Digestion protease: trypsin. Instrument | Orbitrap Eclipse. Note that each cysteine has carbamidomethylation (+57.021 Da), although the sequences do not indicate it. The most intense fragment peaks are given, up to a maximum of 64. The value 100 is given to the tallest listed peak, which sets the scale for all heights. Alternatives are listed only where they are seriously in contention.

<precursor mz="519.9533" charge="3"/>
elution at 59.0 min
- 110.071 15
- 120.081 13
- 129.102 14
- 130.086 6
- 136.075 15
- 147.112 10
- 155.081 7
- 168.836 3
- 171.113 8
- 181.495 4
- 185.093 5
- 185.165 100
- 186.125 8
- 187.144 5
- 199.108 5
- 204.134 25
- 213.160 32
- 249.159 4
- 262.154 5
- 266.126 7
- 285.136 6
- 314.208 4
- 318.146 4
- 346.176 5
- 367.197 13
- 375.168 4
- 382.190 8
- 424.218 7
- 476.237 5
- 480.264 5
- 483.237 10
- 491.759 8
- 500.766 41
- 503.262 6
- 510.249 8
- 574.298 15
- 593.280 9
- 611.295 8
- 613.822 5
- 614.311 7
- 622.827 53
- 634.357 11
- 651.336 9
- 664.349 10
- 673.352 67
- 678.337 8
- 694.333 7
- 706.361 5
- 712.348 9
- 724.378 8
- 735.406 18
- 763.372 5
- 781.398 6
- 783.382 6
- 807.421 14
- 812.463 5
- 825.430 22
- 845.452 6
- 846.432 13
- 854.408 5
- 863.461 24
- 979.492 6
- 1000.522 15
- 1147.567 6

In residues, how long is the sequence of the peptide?
14 residues long.

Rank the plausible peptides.
VITPFHQTLPGYGK (high)

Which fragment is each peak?
110.071	imm(H)
120.081	imm(F)
129.102	y1-H2O
130.086	y1-NH3
136.075	imm(Y)
147.112	y1
155.081	internal PG
171.113	internal TP-CO
185.165	a2
186.125	y2-H2O
199.108	internal TP
204.134	y2
213.160	b2
266.126	internal HQ
285.136	internal FH
314.208	b3
318.146	internal PGY
346.176	internal TPF
367.197	y3
375.168	internal PGYG
382.190	internal PFH
424.218	y4
483.237	internal TPFH
491.759	y9-H2O²⁺
500.766	y9²⁺
510.249	internal PFHQ
574.298	y10²⁺
611.295	internal PFHQT
613.822	y11-H2O²⁺
614.311	y11-NH3²⁺
622.827	y11²⁺
634.357	y6
664.349	y12-H2O²⁺
673.352	y12²⁺
724.378	internal PFHQTL
735.406	y7
845.452	y8-H2O
846.432	y8-NH3
863.461	y8
1000.522	y9

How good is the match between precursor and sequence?
The calculated value is m/z 519.9523, and the resulting error is +1.9 ppm.

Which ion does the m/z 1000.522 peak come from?
m/z: 1000.522 | Ion: y9 | Description: the last 9 residues (HQTLPGYGK), charge 1+

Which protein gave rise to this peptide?
Inner membrane complex protein 24 (TGME49_258470, A0A125YLP9), residues 149 to 162.